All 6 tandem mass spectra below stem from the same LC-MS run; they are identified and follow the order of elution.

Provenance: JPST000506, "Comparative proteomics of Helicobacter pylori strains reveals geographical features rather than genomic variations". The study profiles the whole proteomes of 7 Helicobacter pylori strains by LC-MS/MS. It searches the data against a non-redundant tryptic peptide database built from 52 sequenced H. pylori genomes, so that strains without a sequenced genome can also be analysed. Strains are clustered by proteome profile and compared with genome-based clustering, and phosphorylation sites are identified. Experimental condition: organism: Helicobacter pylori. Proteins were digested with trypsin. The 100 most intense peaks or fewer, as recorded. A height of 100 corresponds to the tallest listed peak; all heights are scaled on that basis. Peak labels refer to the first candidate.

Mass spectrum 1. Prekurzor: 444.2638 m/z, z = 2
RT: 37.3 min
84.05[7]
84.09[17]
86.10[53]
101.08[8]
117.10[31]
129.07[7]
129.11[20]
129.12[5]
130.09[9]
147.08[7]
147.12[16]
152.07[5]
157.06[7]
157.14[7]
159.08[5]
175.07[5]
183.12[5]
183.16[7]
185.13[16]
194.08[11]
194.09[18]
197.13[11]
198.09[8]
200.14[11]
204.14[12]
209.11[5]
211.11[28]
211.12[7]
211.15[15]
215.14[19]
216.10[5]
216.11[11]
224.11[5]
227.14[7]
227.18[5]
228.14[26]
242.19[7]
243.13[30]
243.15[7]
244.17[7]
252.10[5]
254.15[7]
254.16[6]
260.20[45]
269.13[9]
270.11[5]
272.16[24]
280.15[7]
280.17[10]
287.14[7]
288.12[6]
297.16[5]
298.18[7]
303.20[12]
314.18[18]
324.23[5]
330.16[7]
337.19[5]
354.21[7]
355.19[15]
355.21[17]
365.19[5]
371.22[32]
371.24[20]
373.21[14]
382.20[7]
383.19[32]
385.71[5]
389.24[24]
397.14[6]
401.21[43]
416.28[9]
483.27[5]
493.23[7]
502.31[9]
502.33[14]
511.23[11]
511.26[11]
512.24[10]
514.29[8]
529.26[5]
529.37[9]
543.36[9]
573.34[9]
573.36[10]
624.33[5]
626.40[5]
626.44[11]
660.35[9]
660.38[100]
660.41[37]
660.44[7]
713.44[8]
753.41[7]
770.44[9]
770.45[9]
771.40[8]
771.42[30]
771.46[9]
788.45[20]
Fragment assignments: 260.20 [y2 +IK], 389.24 [y3 +E], 573.36 [y5 +AI], 660.38 [y6 +S], 788.45 [y7 +Q], 228.14 [b2 +VQ], 371.22 [y3-H2O], 243.15 [y4-NH3²⁺], 770.44 [y7-H2O], 771.42 [y7-NH3], 211.11 [b2-NH3], 254.15 [internal-SAI-H2O], 272.16 [internal-SAI]
Matches:
1. VQSAIEIK (confidence 90%)
PTMs: none
Calculated mass: 886.5124 Da
Organism: Helicobacter pylori

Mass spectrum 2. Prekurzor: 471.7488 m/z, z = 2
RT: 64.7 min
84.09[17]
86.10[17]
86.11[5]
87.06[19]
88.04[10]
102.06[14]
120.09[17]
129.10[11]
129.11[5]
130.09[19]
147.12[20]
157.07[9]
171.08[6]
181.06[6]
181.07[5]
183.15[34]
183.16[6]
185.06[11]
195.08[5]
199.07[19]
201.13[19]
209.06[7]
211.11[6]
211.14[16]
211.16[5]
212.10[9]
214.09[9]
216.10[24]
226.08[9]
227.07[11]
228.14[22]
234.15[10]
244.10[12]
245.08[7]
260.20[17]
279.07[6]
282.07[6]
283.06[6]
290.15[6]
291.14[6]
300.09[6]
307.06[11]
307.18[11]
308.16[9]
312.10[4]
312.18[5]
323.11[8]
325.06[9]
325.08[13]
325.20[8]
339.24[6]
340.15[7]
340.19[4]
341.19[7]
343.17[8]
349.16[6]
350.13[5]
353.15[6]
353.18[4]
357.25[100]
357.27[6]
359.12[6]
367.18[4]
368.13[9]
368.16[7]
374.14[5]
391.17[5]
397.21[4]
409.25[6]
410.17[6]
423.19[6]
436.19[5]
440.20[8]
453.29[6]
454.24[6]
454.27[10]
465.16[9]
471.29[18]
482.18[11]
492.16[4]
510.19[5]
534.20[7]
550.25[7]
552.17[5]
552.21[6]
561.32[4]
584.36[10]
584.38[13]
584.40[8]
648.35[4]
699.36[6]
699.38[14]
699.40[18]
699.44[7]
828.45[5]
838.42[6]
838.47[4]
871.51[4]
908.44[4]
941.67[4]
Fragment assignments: 260.20 [y2 +LK], 357.25 [y3 +P], 584.38 [y5 +LN], 699.40 [y6 +D], 828.45 [y7 +E], 244.10 [b2 +NE], 359.12 [b3 +D], 129.10 [y1-H2O], 130.09 [y1-NH3], 453.29 [y4-H2O], 454.27 [y4-NH3], 226.08 [b2-H2O], 227.07 [b2-NH3], 216.10 [a2], 86.10 [imm(L/I)]
Matches:
1. NEDLNPLK (confidence 99%)
PTMs: none
Calculated mass: 941.4818 Da
Organism: Helicobacter pylori

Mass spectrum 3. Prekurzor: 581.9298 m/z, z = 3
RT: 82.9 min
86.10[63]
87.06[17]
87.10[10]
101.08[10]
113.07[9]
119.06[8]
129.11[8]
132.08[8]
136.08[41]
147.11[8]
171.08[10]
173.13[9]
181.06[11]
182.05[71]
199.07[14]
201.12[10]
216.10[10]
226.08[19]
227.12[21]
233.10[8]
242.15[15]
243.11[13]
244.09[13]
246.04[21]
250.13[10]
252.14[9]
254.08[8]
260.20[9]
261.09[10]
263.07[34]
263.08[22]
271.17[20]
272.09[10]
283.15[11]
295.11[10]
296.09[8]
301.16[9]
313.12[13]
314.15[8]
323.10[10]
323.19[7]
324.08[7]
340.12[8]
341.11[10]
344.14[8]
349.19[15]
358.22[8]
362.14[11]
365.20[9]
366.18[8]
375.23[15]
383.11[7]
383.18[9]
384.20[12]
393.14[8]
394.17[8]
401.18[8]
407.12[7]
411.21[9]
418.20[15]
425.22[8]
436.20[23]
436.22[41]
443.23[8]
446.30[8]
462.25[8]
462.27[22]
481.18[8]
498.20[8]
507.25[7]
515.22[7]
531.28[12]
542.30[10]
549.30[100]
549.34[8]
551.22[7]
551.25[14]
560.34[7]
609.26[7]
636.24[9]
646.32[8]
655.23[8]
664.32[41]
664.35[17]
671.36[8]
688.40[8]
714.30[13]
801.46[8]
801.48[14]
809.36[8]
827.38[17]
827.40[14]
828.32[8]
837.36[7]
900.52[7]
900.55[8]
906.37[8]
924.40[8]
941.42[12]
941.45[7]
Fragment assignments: 375.23 [y3 +SRL], 462.27 [y4 +S], 549.30 [y5 +S], 664.32 [y6 +D], 827.38 [y7 +Y], 941.42 [y8 +N], 401.18 [b4], 271.17 [y2-NH3], 531.28 [y5-H2O], 646.32 [y6-H2O], 924.40 [y8-NH3], 498.20 [b5-H2O], 418.20 [internal-SSSR], 136.08 [imm(Y)]
Matches:
1. GTNQDSSINYDSSSRL (confidence 90%)
PTMs: none
Calculated mass: 1742.7707 Da
Likely also present: DM(ox)VLQNSVIK/2 at m/z 581.81, with 147.11 [y1], 362.14 [b3], 446.30 [y4], 560.34 [y5], 688.40 [y6], 801.48 [y7], 900.55 [y8]

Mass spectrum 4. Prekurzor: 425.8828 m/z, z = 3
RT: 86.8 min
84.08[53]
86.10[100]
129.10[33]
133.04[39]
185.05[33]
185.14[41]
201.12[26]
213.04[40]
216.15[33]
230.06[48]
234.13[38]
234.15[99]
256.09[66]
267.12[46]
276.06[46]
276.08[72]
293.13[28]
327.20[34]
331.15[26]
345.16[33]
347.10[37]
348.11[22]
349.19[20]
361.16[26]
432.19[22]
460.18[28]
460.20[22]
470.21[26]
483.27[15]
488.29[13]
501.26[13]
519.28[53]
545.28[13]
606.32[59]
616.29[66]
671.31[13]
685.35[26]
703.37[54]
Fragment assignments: 519.28 [y5], 606.32 [y6 +S], 703.37 [y7 +P], 345.16 [b3 +IAC(cam)], 460.18 [b4 +D], 129.10 [y1-H2O], 501.26 [y5-H2O], 685.35 [y7-H2O], 347.10 [internal-AC(cam)D], 86.10 [imm(L/I)], 133.04 [imm(C(cam))]
Matches:
1. IAC(cam)DIPSGIDSK (confidence 90%)
PTMs: carbamidomethylation on C3
Calculated mass: 1274.6177 Da
Organism: Helicobacter pylori

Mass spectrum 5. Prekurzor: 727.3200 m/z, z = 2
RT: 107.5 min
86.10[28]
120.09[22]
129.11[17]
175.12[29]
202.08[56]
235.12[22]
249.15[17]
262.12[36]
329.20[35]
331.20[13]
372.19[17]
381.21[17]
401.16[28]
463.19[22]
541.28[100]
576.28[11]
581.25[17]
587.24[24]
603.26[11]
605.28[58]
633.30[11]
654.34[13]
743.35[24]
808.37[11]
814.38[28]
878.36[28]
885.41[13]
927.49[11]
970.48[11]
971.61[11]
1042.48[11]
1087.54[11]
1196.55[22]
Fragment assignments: 605.28 [y5], 878.36 [y8 +ASD], 202.08 [b2 +SN], 463.19 [b4 +FN], 576.28 [b5 +I]
Matches:
1. SNFNIASDPDM(ox)AR (confidence 90%)
PTMs: oxidation on M11
Calculated mass: 1452.6303 Da

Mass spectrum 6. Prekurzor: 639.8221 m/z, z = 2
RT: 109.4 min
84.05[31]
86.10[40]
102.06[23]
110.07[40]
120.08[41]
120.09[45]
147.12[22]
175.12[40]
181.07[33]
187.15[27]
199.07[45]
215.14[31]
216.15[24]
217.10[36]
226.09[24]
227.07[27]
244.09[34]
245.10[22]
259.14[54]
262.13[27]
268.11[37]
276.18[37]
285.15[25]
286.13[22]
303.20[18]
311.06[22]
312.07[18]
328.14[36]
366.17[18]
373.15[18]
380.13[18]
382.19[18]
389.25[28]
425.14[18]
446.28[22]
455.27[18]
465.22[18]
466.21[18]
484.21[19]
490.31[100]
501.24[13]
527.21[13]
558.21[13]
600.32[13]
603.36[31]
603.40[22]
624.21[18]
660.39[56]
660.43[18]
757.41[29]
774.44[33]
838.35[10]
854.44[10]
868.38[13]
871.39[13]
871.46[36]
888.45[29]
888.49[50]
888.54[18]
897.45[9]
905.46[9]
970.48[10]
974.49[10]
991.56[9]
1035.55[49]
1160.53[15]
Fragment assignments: 175.12 [y1 +R], 389.25 [y3 +LT], 490.31 [y4 +T], 774.44 [y7 +NGI], 888.49 [y8 +N], 1035.55 [y9 +F], 244.09 [b2 +EN], 259.14 [y2-NH3], 757.41 [y7-NH3], 871.46 [y8-NH3], 226.09 [b2-H2O], 373.15 [b3-H2O], 120.08 [imm(F)]
Matches:
1. ENFNNGITLTR (confidence 99%)
PTMs: none
Calculated mass: 1277.6364 Da